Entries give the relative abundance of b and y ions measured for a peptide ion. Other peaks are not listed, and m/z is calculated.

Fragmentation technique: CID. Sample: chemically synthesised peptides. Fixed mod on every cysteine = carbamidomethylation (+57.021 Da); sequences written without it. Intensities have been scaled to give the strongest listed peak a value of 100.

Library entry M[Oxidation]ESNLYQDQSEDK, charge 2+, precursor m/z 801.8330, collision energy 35
262.140 5 y2
277.085 7 b2
361.154 1 y6(2+)
364.117 4 b3
391.182 3 y3
425.183 1 y7(2+)
478.160 26 b4
478.214 26 y4
506.715 1 y8(2+)
563.257 5 y9(2+)
591.244 42 b5
606.273 17 y5
620.278 4 y10(2+)
663.794 5 y11(2+)
721.300 44 y6
754.308 20 b6
849.358 52 y7
882.366 11 b7
997.393 15 b8
1012.422 100 y8
1125.452 37 b9
1125.506 37 y9
1212.484 3 b10
1239.549 23 y10
1326.581 31 y11
1341.526 6 b11
1455.623 2 y12
1456.553 8 b12

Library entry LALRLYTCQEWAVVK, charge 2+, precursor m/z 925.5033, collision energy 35
298.213 2 b3
345.250 10 y3
416.258 12 b7(2+)
416.287 12 y4
430.237 1 y7(2+)
454.314 15 b4
496.273 2 b8(2+)
510.253 2 y8(2+)
560.303 5 b9(2+)
560.776 5 y9(2+)
567.398 10 b5
602.366 31 y5
624.824 23 b10(2+)
642.308 3 y10(2+)
717.864 64 b11(2+)
730.461 43 b6
731.409 28 y6
802.916 29 b13(2+)
831.509 21 b7
833.443 11 y13(2+)
852.451 21 b14(2+)
859.467 12 y7
868.961 10 y14(2+)
991.539 15 b8
1019.498 10 y8
1119.598 23 b9
1120.546 31 y9
1248.641 100 b10
1283.609 10 y10
1396.693 9 y11
1434.720 30 b11
1505.757 54 b12
1552.794 1 y12
1604.825 80 b13
1703.894 36 b14

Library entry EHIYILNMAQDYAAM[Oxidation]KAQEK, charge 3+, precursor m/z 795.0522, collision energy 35
238.129 1 y4(2+)
267.109 6 b2
272.132 1 b4(2+)
276.155 1 y2
302.177 1 y5(2+)
328.674 1 b5(2+)
375.694 1 y6(2+)
380.193 12 b3
385.216 1 b6(2+)
404.214 1 y3
411.213 1 y7(2+)
442.237 1 b7(2+)
446.731 1 y8(2+)
475.251 2 y4
528.263 6 y9(2+)
543.256 3 b4
543.276 3 b9(2+)
585.777 1 y10(2+)
603.346 4 y5
607.305 1 b10(2+)
649.806 2 y11(2+)
656.340 5 b5
664.819 1 b11(2+)
685.324 6 y12(2+)
746.350 1 b12(2+)
750.381 4 y6
750.845 4 y13(2+)
769.424 3 b6
807.866 17 y14(2+)
817.388 1 b14(2+)
821.419 2 y7
864.408 63 y15(2+)
883.467 2 b7
890.905 1 b15(2+)
892.456 4 y8
920.950 41 y16(2+)
954.953 1 b16(2+)
990.471 1 b17(2+)
1002.482 100 y17(2+)
1014.508 2 b8
1054.501 1 b18(2+)
1055.519 4 y9
1085.545 1 b9
1119.022 1 b19(2+)
1127.553 1 y19(2+)
1170.546 1 y10
1213.603 1 b10
1298.604 1 y11
1328.630 1 b11
1369.642 1 y12
1491.694 1 b12
1500.682 1 y13
1633.768 1 b14
1727.809 1 y15

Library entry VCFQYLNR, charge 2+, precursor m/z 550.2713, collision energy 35
175.119 3 y1
260.106 29 b2
283.158 1 y4(2+)
289.162 11 y2
347.188 1 y5(2+)
402.246 14 y3
407.175 7 b3
420.722 1 y6(2+)
500.737 29 y7(2+)
535.233 7 b4
565.309 24 y4
693.368 22 y5
698.297 7 b5
811.381 7 b6
840.436 100 y6
925.424 3 b7
1000.467 3 y7

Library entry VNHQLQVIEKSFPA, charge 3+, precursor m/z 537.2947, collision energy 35
187.108 32 y2
214.119 4 b2
240.122 2 b4(2+)
275.155 2 y5(2+)
334.176 14 y3
351.178 8 b3
360.693 40 b6(2+)
396.219 74 y7(2+)
410.227 64 b7(2+)
421.208 14 y4
445.753 31 y8(2+)
466.769 95 b8(2+)
479.236 63 b4
531.291 14 b9(2+)
549.303 16 y5
566.324 5 y10(2+)
592.320 15 b5
595.338 7 b10(2+)
630.353 15 y11(2+)
638.854 27 b11(2+)
678.346 87 y6
698.883 35 y12(2+)
712.388 100 b12(2+)
720.379 41 b6
755.904 4 y13(2+)
760.915 23 b13(2+)
791.430 59 y7
819.447 42 b7
890.498 27 y8
932.531 6 b8
1018.557 1 y9
1061.574 2 b9
1189.669 1 b10

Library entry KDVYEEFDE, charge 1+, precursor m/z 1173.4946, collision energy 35
343.198 1 b3
410.156 1 y3
506.261 6 b4
539.198 1 y4
635.304 16 b5
668.241 4 y5
764.346 28 b6
831.304 5 y6
911.415 50 b7
930.373 4 y7
1026.442 100 b8
1045.400 1 y8

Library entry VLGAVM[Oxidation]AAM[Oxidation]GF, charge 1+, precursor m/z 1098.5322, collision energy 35
341.218 1 b4
370.143 6 y3
440.287 2 b5
441.180 4 y4
512.217 9 y5
587.322 22 b6
658.359 37 b7
659.253 57 y6
729.396 73 b8
758.321 21 y7
829.358 5 y8
876.432 100 b9
886.380 55 y9
933.453 52 b10
999.464 5 y10

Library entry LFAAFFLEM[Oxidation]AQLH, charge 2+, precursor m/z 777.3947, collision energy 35
261.160 10 b2
269.161 8 y2
332.197 15 b3
397.219 14 y3
403.234 16 b4
468.257 24 y4
502.747 1 y8(2+)
550.302 33 b5
576.281 3 y9(2+)
611.800 3 y10(2+)
615.292 35 y5
647.318 13 y11(2+)
697.371 35 b6
720.853 5 y12(2+)
744.334 77 y6
810.455 29 b7
857.419 66 y7
939.497 22 b8
1004.487 100 y8
1086.533 24 b9
1151.555 58 y9
1157.570 36 b10
1222.593 20 y10
1285.629 18 b11
1293.630 15 y11
1398.713 12 b12
1440.698 1 y12

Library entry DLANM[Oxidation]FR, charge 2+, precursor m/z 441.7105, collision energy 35
175.119 4 y1
229.118 40 b2
292.136 1 y4(2+)
300.155 13 b3
322.187 13 y2
327.655 21 y5(2+)
384.197 5 y6(2+)
414.198 5 b4
469.223 8 y3
561.234 7 b5
583.266 39 y4
654.303 100 y5
708.302 2 b6
767.387 1 y6